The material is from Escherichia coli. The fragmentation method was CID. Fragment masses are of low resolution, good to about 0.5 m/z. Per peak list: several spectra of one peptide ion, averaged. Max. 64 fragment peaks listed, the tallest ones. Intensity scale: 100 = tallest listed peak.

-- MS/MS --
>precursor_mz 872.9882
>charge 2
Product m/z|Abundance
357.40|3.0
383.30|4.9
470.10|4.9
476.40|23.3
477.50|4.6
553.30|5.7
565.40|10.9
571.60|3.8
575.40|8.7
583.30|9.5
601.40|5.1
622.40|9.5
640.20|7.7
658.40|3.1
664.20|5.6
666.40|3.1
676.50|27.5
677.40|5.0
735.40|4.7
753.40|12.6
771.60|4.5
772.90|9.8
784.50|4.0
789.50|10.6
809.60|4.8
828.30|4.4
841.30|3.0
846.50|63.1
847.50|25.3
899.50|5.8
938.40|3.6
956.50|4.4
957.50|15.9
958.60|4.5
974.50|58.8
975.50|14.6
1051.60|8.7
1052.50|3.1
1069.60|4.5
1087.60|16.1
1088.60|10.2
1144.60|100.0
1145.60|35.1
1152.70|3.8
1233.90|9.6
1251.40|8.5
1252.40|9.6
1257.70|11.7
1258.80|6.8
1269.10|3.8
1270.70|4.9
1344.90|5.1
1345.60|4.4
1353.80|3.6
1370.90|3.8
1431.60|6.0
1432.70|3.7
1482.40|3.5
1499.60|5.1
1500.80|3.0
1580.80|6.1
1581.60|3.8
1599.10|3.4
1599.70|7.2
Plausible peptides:
- EALSSIGIQGLTVTEVK, probability 0.99
Elemental formula: C76H133N19O27
Calculated mass: 1743.9618 Da
Matched intensity: 77%
Source protein: Nitrogen regulatory protein GlnK (glnK, P0AC55)
Residues: 18-34
Explained peaks: 1144.60 [y11] | 846.50 [y8] | 974.50 [y9] | 1145.60 [y11 iso1] | 676.50 [y6] | 847.50 [y8 iso1] | 476.40 [y4] | 1087.60 [y10] | 957.50 [y9-NH3] | 975.50 [y9 iso1] | 753.40 [b8-H2O] | 1257.70 [y12] | 789.50 [y7] | 1088.60 [y10 iso1] | 772.90 [y15²⁺] | 583.30 [b6-H2O] | 1051.60 [b11-H2O] | 575.40 [y5] | 640.20 [b7-H2O] | 1258.80 [y12 iso1] | 1580.80 [b16-H2O] | 899.50 [b9] | 601.40 [b6] | 1344.90 [y13] | 677.40 [y6 iso1] | 470.10 [b5-H2O] | 383.30 [b4-H2O] | 477.50 [y4 iso1] | 958.60 [y9-NH3 iso1] | 1152.70 [b12-H2O] | 1370.90 [b14] | 1353.80 [b14-NH3] | 938.40 [b10-H2O]